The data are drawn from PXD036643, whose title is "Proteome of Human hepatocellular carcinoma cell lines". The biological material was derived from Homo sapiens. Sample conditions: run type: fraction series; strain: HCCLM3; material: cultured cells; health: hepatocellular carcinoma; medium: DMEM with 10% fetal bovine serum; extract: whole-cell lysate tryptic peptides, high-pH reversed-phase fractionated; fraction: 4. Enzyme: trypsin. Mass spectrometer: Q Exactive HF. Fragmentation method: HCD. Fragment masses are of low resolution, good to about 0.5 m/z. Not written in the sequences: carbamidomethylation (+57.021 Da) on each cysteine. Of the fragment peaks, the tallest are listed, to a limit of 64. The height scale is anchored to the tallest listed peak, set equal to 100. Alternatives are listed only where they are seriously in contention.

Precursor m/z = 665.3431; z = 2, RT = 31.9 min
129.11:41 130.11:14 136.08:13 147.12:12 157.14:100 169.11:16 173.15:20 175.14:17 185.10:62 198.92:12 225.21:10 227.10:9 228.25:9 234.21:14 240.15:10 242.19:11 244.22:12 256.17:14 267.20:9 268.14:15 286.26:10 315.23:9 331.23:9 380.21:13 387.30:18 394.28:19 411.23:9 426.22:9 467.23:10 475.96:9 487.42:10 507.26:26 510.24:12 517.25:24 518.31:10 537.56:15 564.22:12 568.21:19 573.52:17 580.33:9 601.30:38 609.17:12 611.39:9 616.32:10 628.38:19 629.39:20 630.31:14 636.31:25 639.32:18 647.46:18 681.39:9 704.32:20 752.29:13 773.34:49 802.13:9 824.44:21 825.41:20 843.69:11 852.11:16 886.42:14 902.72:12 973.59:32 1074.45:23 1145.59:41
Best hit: AIATSLHEICSK (confidence 99%)
Modifications: only the fixed ones
Chemical formula: C56H96N16O19S
Monoisotopic mass: 1328.6758 Da
Precursor mass error: -3.1 ppm
Cleavages seen: 10 of 11
Protein's organism: Homo sapiens
Precursor neutral mass: 1328.672 Da
Order not shown by the fragments: A1-I2
Peak annotations: 129.11 is y_1-H2O, 147.12 is y_1, 157.14 is a_2, 185.10 is b_2, 228.25 is a_3, 234.21 is y_2, 256.17 is b_3, 387.30 is y_6^2, 394.28 is y_3, 426.22 is b_5-H2O, 487.42 is y_8^2, 507.26 is y_4, 573.52 is y_10^2, 636.31 is y_5, 773.34 is y_6, 886.42 is y_7, 973.59 is y_8, 1074.45 is y_9, 1145.59 is y_10